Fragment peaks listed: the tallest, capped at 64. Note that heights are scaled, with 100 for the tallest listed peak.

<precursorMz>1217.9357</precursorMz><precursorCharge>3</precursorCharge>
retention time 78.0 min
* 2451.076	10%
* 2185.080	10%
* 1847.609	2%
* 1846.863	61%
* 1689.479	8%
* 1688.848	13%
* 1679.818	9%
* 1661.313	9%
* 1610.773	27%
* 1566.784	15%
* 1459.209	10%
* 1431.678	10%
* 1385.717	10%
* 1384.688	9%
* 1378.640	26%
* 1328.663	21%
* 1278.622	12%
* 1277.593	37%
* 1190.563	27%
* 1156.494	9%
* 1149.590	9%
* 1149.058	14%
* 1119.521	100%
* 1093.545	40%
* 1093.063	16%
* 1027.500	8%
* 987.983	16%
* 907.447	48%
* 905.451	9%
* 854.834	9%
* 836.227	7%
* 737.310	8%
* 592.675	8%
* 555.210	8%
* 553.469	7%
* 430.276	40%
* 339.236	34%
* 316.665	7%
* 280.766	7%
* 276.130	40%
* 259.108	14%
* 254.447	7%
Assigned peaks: 1119.521 is y11, 1846.863 is y18, 907.447 is y9, 430.276 is y4, 276.130 is b2, 1277.593 is y13, 339.236 is int(PIK), 1190.563 is y12, 1378.640 is y14, 1093.063 is y21^2+, 987.983 is y19^2+, 259.108 is b2-NH3, 1149.058 is y22-NH3^2+, 1688.848 is y32^2+, 2185.080 is y21, 1679.818 is y32-H2O^2+, 737.310 is b7
Leading candidate: FQGTSDTFIDLLEPIKPEELTSAPDSTSSDALAR
ID confidence: 90%
Error: +0.4 ppm; Matched intensity: 65%; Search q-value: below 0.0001; Protein: Methyltransferase type 11 domain-containing protein (PTTT1_LOCUS7345, A0A8J9SPL4); Position in protein: 126-159; Organism: Phaeodactylum tricornutum; Observed mass: 3650.785 Da; Residues whose order the peaks leave open: F1-Q2, G3-T7, F8-E13, P14-I15, P17-L20, P24-D25, S26-D30, A31-R34

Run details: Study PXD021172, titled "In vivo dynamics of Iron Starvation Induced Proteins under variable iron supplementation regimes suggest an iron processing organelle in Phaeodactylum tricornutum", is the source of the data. The sample was taken from Phaeodactylum tricornutum. Experimental condition: material: cells. enzyme=trypsin. The experiment used Q Exactive Plus as its mass spectrometer.